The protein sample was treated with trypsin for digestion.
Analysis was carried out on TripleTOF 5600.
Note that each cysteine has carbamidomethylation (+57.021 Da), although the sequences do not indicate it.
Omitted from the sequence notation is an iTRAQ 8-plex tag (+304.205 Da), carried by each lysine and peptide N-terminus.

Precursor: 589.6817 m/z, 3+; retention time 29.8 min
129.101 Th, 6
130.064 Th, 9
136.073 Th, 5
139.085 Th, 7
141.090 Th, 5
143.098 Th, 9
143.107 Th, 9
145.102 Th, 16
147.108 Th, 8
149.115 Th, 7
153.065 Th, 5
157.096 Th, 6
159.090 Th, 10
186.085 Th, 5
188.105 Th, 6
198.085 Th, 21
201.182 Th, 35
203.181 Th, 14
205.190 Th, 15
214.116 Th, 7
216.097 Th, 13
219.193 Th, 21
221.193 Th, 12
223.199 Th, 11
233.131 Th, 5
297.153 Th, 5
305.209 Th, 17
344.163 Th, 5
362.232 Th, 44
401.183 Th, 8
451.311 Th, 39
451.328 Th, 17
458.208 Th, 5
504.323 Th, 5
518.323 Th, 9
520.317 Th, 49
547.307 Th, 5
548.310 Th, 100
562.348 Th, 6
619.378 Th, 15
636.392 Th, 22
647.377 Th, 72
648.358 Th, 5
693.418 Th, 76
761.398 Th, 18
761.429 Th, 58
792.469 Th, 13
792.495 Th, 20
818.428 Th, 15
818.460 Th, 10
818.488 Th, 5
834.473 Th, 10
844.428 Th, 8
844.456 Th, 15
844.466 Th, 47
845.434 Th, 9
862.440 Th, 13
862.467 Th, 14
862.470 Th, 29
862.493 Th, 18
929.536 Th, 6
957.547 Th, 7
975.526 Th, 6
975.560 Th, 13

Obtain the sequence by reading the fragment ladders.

With a charge of 3+, the precursor at m/z 589.6817 amounts to 1766.023 Da as a neutral molecule.

y ions, from the C-terminus, starting at water plus a proton (19.018):
y1 451.311: +432.293 = K(+304.21)
y3 636.392: +185.081 = a gap that could be A + N, or G + Q
y4 693.418: +57.026 = G
y5 792.495: +99.077 = V
From the final y ion to the whole peptide (MH+): 974.54 = a gap of unknown composition

b series (read from the N-terminus; start 1.007, a proton):
b1 362.232: +361.225 = G with the terminal +304.21
b2 548.310: +186.078 = W
b3 647.377: +99.067 = V
b4 761.429: +114.052 = N
b5 862.470: +101.041 = T
b6 975.560: +113.090 = L/I

Partial sequence: GWVNTLVG[185.081 Da]K. Mass does not tell L from I, so L stands for either.

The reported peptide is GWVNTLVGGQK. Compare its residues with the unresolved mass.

GQ weighs 185.080, for the gap of 185.081.
Calculated mass 1766.030 Da; observed 1766.023 Da.

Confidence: 0.99
Annotation: 129.101 [internal VG-CO], 157.096 [internal VG], 159.090 [imm W], 186.085 [internal GQ], 198.085 [internal NT-H2O], 214.116 [internal VN], 216.097 [internal NT], 305.209 [cleaved tag], 362.232 [b1], 451.311 [y1], 520.317 [a2], 548.310 [b2], 562.348 [y2-NH3], 619.378 [a3], 636.392 [y3], 647.377 [b3], 693.418 [y4], 761.429 [b4], 792.495 [y5], 834.473 [a5], 844.466 [b5-H2O], 845.434 [b5-NH3], 862.470 [b5], 957.547 [b6-H2O], 975.560 [b6]